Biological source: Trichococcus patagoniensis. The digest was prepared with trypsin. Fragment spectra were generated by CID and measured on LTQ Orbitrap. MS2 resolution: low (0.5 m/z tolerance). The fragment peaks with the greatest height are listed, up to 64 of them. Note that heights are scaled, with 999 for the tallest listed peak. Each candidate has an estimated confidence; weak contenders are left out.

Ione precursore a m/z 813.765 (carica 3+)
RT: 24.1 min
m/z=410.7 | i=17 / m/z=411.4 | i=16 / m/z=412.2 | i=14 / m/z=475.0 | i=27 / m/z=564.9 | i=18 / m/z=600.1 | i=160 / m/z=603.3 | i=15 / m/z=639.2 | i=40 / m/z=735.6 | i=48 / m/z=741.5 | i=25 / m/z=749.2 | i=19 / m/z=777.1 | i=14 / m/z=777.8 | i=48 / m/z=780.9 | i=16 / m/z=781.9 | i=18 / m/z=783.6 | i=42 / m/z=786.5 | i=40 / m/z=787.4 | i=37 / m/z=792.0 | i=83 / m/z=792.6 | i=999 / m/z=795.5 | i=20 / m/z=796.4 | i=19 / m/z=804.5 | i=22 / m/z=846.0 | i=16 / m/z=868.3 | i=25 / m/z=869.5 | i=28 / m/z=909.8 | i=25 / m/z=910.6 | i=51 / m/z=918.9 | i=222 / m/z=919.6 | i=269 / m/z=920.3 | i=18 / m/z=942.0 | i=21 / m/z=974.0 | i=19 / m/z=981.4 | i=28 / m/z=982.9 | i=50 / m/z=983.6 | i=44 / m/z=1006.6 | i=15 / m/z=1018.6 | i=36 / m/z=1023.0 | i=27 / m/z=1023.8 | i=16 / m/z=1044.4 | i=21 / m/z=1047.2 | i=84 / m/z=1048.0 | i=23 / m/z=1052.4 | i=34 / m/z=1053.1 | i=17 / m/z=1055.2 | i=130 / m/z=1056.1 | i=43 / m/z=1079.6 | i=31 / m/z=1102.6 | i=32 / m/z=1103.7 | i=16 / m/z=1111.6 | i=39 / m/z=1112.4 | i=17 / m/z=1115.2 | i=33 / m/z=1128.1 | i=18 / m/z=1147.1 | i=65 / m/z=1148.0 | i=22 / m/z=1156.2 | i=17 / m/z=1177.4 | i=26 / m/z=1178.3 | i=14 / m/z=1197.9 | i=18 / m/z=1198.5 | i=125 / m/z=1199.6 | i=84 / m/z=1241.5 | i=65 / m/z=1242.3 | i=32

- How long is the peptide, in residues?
  Residues: 24.

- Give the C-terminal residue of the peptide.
  Lysine, symbol K.

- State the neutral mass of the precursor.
  First m/z − 1.00728, then × 3: 2438.273 Da.

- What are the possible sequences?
  M(ox)AQGAKPGEGGQLPGPKVYPEIAK
Chance of being right: 99%

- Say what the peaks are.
  918.9 y18 2+; 600.1 y11 2+; 1055.2 b21 2+; 1198.5 y11; 1047.2 y21 2+; 1199.6 y11 isotope; 1241.5 b13; 1018.6 y20 2+; 1242.3 b13 isotope; 869.5 b9-NH3; 868.3 b9-H2O; 942.0 b19 2+